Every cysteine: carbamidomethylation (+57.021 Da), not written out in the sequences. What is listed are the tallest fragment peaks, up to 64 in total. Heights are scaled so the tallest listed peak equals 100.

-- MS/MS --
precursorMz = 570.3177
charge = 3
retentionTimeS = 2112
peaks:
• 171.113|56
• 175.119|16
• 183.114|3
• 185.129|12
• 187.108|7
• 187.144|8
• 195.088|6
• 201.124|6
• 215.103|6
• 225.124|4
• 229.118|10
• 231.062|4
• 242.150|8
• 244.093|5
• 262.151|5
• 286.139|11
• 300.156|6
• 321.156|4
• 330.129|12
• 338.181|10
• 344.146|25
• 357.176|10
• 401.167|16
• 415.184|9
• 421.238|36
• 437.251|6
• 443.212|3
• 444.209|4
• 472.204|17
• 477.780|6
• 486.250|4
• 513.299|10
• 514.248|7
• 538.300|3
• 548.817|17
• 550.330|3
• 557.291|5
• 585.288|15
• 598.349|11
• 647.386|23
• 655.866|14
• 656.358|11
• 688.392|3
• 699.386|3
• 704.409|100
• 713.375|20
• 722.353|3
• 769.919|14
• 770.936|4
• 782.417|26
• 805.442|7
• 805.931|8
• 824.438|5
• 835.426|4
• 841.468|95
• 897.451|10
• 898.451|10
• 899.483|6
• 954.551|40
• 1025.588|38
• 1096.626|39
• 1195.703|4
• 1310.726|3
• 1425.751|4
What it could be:
* VALDDVAALHGPIVYR: confident
Mods: none
Molecular formula: C78H125N21O22
Error: +0.3 ppm
Backbone bonds with an ion: 15 of 15
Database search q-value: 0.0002
Order not fixed by the main ion series: none
Explained peaks: b2 171.113 | y1 175.119 | internal AL 185.129 | internal DV-CO 187.108 | internal HG 195.088 | internal LD-CO 201.124 | internal DV 215.103 | internal LD 229.118 | internal DD 231.062 | internal VAA 242.150 | internal DVA 286.139 | internal ALD 300.156 | y2-NH3 321.156 | internal DDV 330.129 | y2 338.181 | internal LDD 344.146 | internal DVAA 357.176 | internal DDVA 401.167 | internal ALDD 415.184 | y7²⁺ 421.238 | y3 437.251 | internal LDDV 443.212 | y8²⁺ 477.780 | y9²⁺ 513.299 | b5 514.248 | y10²⁺ 548.817 | y4 550.330 | y11²⁺ 598.349 | y5 647.386 | y12²⁺ 655.866 | y6 704.409 | y13²⁺ 713.375 | y14²⁺ 769.919 | y15²⁺ 805.442 | y7-NH3 824.438 | y7 841.468 | y8 954.551 | y9 1025.588 | y10 1096.626 | y11 1195.703 | y12 1310.726 | y13 1425.751

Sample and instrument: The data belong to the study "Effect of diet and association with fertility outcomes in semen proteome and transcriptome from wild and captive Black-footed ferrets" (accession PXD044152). Organism: Mustela nigripes. Sample details: material: semen (pooled by diet group); method: C18 nanoLC 60 min, Orbitrap Exploris 480, data-dependent acquisition. Proteins were proteolysed with trypsin.